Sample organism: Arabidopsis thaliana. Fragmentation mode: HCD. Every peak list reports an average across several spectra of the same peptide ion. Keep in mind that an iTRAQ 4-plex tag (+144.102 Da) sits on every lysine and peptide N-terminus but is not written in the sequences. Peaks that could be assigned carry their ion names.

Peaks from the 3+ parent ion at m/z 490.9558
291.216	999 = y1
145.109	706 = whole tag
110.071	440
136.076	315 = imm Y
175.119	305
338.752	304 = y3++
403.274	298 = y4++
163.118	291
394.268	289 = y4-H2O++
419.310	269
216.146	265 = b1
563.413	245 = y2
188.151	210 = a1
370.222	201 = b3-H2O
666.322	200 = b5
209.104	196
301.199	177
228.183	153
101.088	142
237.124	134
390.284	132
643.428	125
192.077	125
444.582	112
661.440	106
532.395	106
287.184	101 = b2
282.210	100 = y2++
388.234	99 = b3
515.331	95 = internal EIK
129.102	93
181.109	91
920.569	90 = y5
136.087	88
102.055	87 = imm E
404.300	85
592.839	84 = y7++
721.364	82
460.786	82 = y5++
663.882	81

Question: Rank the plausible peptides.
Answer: AATYDEIKK
Match confidence: high

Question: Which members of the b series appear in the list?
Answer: b1, b2, b3 and b5.